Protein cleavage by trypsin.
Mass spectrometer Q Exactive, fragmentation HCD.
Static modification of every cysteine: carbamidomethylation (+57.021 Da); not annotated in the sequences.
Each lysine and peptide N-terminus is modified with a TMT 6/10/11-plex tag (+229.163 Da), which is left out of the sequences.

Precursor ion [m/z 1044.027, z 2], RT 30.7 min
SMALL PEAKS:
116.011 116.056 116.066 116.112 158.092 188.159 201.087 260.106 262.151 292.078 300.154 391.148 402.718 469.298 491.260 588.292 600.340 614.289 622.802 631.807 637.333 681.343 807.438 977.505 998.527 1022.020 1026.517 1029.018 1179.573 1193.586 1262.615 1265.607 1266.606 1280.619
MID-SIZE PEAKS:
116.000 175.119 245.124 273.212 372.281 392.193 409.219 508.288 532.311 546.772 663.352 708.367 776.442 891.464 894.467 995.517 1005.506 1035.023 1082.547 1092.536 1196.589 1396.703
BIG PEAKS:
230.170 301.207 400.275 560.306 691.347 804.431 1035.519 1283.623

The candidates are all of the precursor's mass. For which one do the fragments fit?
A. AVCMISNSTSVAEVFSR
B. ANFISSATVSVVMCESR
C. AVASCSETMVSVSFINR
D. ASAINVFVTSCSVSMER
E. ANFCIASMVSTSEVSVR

Candidate A. b and y ions that find a matching peak: 23 for A, 3 for B, 4 for C, 2 for D and 2 for E.

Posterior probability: 99%
Fragment matches: 175.119 -> y_1, 262.151 -> y_2, 409.219 -> y_3, 508.288 -> y_4, 637.333 -> y_5, 708.367 -> y_6, 807.438 -> y_7, 894.467 -> y_8, 995.517 -> y_9, 1082.547 -> y_10, 1196.589 -> y_11, 1283.623 -> y_12, 1396.703 -> y_13, 301.207 -> b_1, 400.275 -> b_2, 560.306 -> b_3, 691.347 -> b_4, 804.431 -> b_5, 891.464 -> b_6, 1005.506 -> b_7, 1092.536 -> b_8, 1193.586 -> b_9, 1280.619 -> b_10, 158.092 -> y_1-NH3, 245.124 -> y_2-NH3, 392.193 -> y_3-NH3, 491.260 -> y_4-NH3, 977.505 -> y_9-H2O, 1179.573 -> y_11-NH3, 1265.607 -> y_12-H2O, 1266.606 -> y_12-NH3, 1262.615 -> b_10-H2O, 273.212 -> a_1, 372.281 -> a_2, 532.311 -> a_3, 663.352 -> a_4, 776.442 -> a_5, 1035.023 -> parent-H2O++, 1035.519 -> parent-NH3++, 201.087 -> internal-AE, 260.106 -> internal-VC, 292.078 -> internal-CM, 300.154 -> internal-VAE, 391.148 -> internal-VCM, 230.170 -> whole tag